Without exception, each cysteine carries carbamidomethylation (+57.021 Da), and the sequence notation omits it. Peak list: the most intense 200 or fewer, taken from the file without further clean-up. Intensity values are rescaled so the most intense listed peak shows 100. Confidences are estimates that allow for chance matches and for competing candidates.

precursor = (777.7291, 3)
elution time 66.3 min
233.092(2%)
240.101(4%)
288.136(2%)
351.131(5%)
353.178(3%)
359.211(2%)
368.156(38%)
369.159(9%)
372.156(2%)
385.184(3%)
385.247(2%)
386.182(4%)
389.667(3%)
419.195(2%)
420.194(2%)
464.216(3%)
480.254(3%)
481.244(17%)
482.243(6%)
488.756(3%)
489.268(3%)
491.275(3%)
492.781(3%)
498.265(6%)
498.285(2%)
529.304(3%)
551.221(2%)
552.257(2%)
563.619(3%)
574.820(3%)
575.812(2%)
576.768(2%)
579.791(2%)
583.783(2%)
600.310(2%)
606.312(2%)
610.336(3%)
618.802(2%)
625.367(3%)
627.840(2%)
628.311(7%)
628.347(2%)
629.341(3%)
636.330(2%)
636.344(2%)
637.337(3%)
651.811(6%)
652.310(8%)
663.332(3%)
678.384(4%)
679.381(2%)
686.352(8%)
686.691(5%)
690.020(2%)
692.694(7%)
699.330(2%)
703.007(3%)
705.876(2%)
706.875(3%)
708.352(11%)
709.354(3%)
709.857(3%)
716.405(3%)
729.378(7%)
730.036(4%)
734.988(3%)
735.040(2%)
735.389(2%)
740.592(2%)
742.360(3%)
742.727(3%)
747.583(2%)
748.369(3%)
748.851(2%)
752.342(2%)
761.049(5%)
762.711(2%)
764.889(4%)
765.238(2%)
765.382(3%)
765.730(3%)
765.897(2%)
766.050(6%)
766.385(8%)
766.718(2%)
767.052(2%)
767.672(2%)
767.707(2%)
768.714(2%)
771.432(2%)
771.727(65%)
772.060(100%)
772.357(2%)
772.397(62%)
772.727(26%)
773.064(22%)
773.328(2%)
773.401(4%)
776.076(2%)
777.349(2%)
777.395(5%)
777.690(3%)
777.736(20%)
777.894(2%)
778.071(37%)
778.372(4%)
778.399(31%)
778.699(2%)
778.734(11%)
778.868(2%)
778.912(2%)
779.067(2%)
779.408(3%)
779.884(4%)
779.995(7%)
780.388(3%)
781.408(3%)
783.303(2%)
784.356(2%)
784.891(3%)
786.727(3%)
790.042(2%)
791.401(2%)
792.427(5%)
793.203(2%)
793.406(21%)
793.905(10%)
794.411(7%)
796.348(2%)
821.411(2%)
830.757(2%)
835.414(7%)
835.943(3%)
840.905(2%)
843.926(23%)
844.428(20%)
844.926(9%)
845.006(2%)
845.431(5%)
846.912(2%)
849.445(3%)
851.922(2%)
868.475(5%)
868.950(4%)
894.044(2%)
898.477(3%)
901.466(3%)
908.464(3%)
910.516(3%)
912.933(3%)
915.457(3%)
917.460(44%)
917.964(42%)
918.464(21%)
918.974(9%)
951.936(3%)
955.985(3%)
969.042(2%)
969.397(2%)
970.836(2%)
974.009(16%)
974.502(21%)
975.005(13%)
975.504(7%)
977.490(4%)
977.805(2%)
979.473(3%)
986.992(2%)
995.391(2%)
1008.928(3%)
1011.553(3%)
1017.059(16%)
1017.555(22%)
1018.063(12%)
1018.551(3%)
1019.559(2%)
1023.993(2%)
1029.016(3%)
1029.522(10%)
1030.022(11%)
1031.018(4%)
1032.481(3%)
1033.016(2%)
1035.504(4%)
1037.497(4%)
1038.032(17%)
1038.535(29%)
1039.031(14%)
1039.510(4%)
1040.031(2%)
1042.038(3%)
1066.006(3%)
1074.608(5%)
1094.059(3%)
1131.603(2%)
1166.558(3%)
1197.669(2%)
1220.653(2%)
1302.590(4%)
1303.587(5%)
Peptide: QQQLFTGILHSQENAFENVK, 90%
Mods: none
Precursor error: -0.0 ppm
Explained intensity: 57%
Bonds covered: 12 of 19
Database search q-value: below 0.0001
Protein: UBR-type domain-containing protein (XAT740_LOCUS30794, A0A815GGC6)
Position in protein: 1526-1545
Measured neutral mass: 2330.165 Da
Stretches of unproven order: H10-E13, N14-A15, E17-K20
Fragment ions: b2-NH3 240.10, b3-NH3 368.16, b3-NH3 isotope 369.16, b3 385.18, int TGIL 385.25, b4-H2O 480.25, b4-NH3 481.24, b4-NH3 isotope 482.24, y4 489.27, b4 498.27, b10-H2O++ 574.82, b5-NH3 628.31, y5 636.33, y11++ 651.81, y11++ isotope 652.31, y12++ 708.35, y19+++ 735.04, y13++ 764.89, precursor-H2O+++ 771.73, precursor-H2O+++ isotope 772.06, precursor-H2O+++ 2nd isotope 772.40, precursor-H2O+++ 3rd isotope 772.73, y14-NH3++ 784.89, y14++ 793.41, y14++ isotope 793.91, y14++ 2nd isotope 794.41, y7 821.41, y15-NH3++ 835.41, y15++ 843.93, y15++ isotope 844.43, y15++ 2nd isotope 844.93, y15++ 3rd isotope 845.43, b8-H2O 898.48, y16-H2O++ 908.46, y16++ 917.46, y16++ isotope 917.96, y16++ 2nd isotope 918.46, y16++ 3rd isotope 918.97, y17++ 974.01, y17++ isotope 974.50, y17++ 2nd isotope 975.01, y17++ 3rd isotope 975.50, b17-H2O++ 977.49, b9-H2O 1011.55, y18-H2O++ 1029.02, y18-NH3++ 1029.52, y18-NH3++ isotope 1030.02, y18++ 1038.03, y18++ isotope 1038.54, y18++ 2nd isotope 1039.03, y11 1302.59, y11 isotope 1303.59

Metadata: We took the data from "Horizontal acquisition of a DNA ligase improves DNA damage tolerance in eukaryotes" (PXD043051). The sample material stems from Adineta vaga. Conditions of this sample: material: whole animal soluble protein extract. The digest was prepared with trypsin. MS instrument: timsTOF Pro.